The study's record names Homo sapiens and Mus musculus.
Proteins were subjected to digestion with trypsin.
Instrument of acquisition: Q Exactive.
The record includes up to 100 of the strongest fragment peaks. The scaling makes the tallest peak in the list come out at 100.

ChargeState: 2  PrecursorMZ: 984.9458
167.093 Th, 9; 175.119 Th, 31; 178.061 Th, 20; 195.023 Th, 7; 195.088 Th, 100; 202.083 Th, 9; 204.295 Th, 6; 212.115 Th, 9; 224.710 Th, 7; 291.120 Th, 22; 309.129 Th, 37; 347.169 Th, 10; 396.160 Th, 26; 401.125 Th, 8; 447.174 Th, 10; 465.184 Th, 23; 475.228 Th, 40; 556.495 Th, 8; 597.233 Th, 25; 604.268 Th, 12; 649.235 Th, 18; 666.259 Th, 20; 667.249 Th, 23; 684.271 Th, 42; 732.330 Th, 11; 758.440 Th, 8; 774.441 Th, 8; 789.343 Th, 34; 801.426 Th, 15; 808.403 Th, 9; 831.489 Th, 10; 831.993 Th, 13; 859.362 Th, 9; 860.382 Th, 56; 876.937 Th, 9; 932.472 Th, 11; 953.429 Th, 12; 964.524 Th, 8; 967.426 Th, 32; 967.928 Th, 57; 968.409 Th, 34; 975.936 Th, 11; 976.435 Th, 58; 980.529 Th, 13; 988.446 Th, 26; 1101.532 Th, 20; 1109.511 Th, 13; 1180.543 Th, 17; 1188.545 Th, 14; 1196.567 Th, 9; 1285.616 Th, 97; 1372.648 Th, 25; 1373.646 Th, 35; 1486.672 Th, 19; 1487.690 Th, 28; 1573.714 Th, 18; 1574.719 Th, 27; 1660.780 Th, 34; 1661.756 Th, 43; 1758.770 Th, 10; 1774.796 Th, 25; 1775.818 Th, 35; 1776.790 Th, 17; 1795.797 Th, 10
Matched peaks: 167.093 (a2+); 175.119 (y1+); 195.088 (b2+); 202.083 (internal NS); 291.120 (b3-H2O+); 309.129 (b3+); 347.169 (y3+); 396.160 (b4+); 465.184 (b5-H2O+); 475.228 (y5+); 597.233 (b6+); 604.268 (y6+); 666.259 (b7-H2O+); 667.249 (b7-NH3+); 684.271 (b7+); 732.330 (y8+); 789.343 (y9+); 860.382 (y10+); 975.936 (precursor-H2O++); 976.435 (precursor-NH3++); 988.446 (y11+); 1101.532 (y12+); 1109.511 (b11+); 1180.543 (b12+); 1188.545 (y13+); 1285.616 (y14+); 1372.648 (y15+); 1373.646 (y15+ M+1); 1486.672 (y16+); 1573.714 (y17+); 1574.719 (y17+ M+1); 1660.780 (y18+); 1661.756 (b19-H2O+); 1774.796 (y19+)
Putative peptide: GHNSSNSPSLQAGGAEGAGDR
P(correct): 0.99
Chemical formula: C76H121N29O33 | Calculated mass: 1967.8682 Da | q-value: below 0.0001 | Organism: Homo sapiens | Measured neutral mass: 1967.877 Da